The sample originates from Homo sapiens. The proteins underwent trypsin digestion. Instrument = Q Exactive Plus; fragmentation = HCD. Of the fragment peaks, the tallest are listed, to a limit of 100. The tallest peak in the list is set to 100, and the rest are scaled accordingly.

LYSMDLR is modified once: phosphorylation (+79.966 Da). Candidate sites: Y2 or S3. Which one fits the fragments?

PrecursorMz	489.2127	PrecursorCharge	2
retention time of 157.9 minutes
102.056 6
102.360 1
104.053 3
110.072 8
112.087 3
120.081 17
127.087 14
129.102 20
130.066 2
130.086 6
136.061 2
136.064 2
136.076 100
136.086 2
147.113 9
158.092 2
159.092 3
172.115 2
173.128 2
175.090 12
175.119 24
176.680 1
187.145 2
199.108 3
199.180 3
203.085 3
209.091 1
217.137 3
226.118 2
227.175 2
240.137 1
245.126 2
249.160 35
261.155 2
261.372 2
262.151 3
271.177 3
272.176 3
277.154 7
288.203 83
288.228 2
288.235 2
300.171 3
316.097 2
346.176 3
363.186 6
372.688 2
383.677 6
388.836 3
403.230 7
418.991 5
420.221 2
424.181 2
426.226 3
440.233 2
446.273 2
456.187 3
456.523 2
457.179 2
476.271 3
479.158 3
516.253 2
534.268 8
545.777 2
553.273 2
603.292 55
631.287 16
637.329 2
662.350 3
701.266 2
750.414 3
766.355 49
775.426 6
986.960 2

The residue carrying it is S3: LYS[Phospho]MDLR. ion(s): b2 at 277.154 and y5 at 701.266 | fits: S3 | does not fit: Y2.

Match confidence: 99%
Peak annotations: 104.05 [immonium M] | 112.09 [immonium R-NH3] | 136.08 [immonium Y] | 158.09 [y1-NH3] | 175.12 [y1] | 249.16 [a2] | 271.18 [y2-NH3] | 277.15 [b2] | 288.20 [y2] | 346.18 [b3-H3PO4] | 383.68 [y6-H3PO4++] | 403.23 [y3] | 516.25 [y4-H2O] | 534.27 [y4] | 603.29 [y5-H3PO4] | 701.27 [y5] | 766.36 [y6-H3PO4]